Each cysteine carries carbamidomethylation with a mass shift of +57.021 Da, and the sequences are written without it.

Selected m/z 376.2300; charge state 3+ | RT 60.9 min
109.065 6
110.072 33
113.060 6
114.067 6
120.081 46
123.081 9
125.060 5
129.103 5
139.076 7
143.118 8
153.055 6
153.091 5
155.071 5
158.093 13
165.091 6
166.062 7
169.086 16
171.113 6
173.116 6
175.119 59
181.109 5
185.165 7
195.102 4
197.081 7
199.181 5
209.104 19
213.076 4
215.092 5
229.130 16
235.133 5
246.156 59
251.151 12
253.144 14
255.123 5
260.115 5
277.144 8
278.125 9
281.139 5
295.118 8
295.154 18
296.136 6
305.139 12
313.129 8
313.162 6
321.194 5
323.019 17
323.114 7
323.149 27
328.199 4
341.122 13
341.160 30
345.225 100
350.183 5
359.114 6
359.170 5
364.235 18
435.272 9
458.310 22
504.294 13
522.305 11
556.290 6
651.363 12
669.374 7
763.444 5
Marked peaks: 175.12 (y1); 246.16 (y2); 345.23 (y3); 173.12 (y3^2); 458.31 (y4); 763.44 (y7); 364.24 (b3); 435.27 (b4); 522.31 (b5); 669.37 (b6); 158.09 (y1-NH3); 229.13 (y2-NH3); 328.20 (y3-NH3); 504.29 (b5-H2O); 651.36 (b6-H2O); 199.18 (a2); 143.12 (VA-CO internal); 171.11 (VA internal); 181.11 (HA-CO internal); 209.10 (HA internal); 251.15 (IH internal); 278.13 (HAS-H2O internal); 296.14 (HAS internal); 110.07 (imm H); 120.08 (imm F)
Best candidate: IIHASFLVAR, 99%
Modified residues: none
Precursor mass error: +2.0 ppm
Bond coverage: 7 of 9
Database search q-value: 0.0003
Protein match: Fidgetin (FIGN, Q5HY92)
Residues: 566-575
Taxon: Homo sapiens
Measured neutral mass: 1125.668 Da
Order taken from the database: I1-H3

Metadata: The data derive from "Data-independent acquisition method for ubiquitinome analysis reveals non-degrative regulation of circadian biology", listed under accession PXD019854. The biological source of the sample is Homo sapiens. Recorded for this sample: strain: U2OS; material: cells; treatment: MG132 (proteasome inhibitor); dose: 10 µM; time: 4 h; medium: DMEM with 10% fetal bovine serum; extract: diGly (K-ε-GG) antibody enrichment; fraction: pool P2. The proteins were cleaved with trypsin. The mass spectrometer used was Q Exactive, with HCD as the fragmentation method.